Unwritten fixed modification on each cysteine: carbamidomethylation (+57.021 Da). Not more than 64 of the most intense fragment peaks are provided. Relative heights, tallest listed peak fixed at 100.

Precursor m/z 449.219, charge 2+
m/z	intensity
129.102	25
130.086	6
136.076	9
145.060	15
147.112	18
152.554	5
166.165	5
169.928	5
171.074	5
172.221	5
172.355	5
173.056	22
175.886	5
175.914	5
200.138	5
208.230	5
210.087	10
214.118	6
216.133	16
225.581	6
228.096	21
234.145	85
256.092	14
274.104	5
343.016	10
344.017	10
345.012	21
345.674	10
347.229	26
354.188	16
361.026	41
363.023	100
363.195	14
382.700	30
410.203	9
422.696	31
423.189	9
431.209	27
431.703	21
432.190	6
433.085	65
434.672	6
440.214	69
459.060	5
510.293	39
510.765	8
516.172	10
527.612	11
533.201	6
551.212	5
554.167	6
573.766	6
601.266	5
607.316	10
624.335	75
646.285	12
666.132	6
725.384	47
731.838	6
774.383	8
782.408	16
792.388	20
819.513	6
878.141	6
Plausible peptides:
  DGTNYLSK | almost certain
Modifications: none
Theoretical neutral mass: 896.4240 Da
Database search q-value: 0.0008
Neutral mass: 896.423 Da
Fragment assignments:
129.102	25	y1-H2O
130.086	6	y1-NH3
136.076	9	imm. Y
145.060	15	a2
147.112	18	y1
152.554	5	?
166.165	5	?
169.928	5	?
171.074	5	?
172.221	5	?
172.355	5	?
173.056	22	b2
175.886	5	?
175.914	5	?
200.138	5	?
208.230	5	?
210.087	10	?
214.118	6	?
216.133	16	y2-H2O
225.581	6	?
228.096	21	?
234.145	85	y2
256.092	14	b3-H2O
274.104	5	b3
343.016	10	?
344.017	10	?
345.012	21	?
345.674	10	?
347.229	26	y3
354.188	16	y6-H2O^2
361.026	41	?
363.023	100	?
363.195	14	y6^2
382.700	30	y7-H2O^2
410.203	9	?
422.696	31	?
423.189	9	?
431.209	27	?
431.703	21	?
432.190	6	?
433.085	65	?
434.672	6	?
440.214	69	p-H2O^2
459.060	5	?
510.293	39	y4
510.765	8	?
516.172	10	?
527.612	11	?
533.201	6	b5-H2O
551.212	5	b5
554.167	6	?
573.766	6	?
601.266	5	?
607.316	10	y5-NH3
624.335	75	y5
646.285	12	b6-H2O
666.132	6	?
725.384	47	y6
731.838	6	?
774.383	8	?
782.408	16	y7
792.388	20	?
819.513	6	?
878.141	6	?

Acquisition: Derived from Saccharomyces cerevisiae. Digest: trypsin. Acquired on LTQ Orbitrap Elite with HCD.